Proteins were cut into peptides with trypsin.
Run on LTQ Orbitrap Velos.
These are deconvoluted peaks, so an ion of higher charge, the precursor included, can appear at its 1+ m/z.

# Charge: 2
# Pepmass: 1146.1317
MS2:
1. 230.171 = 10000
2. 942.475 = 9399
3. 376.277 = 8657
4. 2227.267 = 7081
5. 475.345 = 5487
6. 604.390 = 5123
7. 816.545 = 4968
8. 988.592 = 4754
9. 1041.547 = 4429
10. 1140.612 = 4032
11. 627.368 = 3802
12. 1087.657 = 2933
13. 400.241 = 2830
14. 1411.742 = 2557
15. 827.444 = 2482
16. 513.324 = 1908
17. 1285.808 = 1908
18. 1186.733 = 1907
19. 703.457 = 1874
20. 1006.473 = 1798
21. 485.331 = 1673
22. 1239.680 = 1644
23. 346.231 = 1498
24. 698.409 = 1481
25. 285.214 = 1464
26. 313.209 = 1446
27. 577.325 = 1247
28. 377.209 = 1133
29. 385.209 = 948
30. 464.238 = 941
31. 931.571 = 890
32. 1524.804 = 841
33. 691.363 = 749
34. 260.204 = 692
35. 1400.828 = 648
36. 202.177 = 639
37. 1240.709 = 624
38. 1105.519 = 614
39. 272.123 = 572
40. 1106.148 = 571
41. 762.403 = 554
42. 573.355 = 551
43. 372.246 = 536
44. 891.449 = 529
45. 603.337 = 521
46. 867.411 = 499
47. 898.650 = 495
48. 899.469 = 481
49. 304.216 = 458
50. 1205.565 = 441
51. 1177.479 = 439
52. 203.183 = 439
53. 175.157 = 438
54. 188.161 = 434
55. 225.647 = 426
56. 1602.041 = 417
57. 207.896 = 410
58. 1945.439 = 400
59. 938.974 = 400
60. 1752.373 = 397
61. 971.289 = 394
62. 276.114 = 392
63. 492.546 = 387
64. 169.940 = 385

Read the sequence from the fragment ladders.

Precursor m/z 1146.1317 at 2+ works out to 2290.249 Da neutral mass.

Reading the y ions from the C-terminus, with water plus a proton (19.018) as the start:
y1 376.277: +357.259 = K(+229.16)
y2 475.345: +99.068 = V
y3 604.390: +129.045 = E
y4 703.457: +99.067 = V
y5 816.545: +113.088 = L/I
y6 931.571: +115.026 = D
y7 988.592: +57.021 = G
y8 1087.657: +99.065 = V
y9 1186.733: +99.076 = V
y10 1285.808: +99.075 = V
y11 1400.828: +115.020 = D
The gap from the last y ion to the whole peptide (MH+) is 890.43, which corresponds to residues not identified by this step

For the b series, read from the N-terminus and start from a proton (1.007):
b1 377.209: +376.202 = M(+15.99) with the terminal +229.16
b2 464.238: +87.029 = S
b3 577.325: +113.087 = L/I
b4 691.363: +114.038 = N
b5 762.403: +71.040 = A
b6 891.449: +129.046 = E
b7 1006.473: +115.024 = D

Match: (tmt)-M(ox)SINAEDVVVGDLVEVK(tmt), calculated mass 2290.250 Da. Caveat: nothing in these steps tells L from I.

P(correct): 99%
Marked peaks:
230.171  tag ion
942.475  b7-CH4SO
376.277  y1
475.345  y2
604.390  y3
816.545  y5
988.592  y7
1041.547  b8-CH4SO
1140.612  b9-CH4SO
627.368  b4-CH4SO
1087.657  y8
400.241  b2-CH4SO
1411.742  b12-CH4SO
513.324  b3-CH4SO
1285.808  y10
1186.733  y9
703.457  y4
1006.473  b7
1239.680  b10-CH4SO
698.409  b5-CH4SO
577.325  b3
377.209  b1
385.209  int. VGDL
464.238  b2
931.571  y6
691.363  b4
1400.828  y11
272.123  int. VGD
762.403  b5
891.449  b6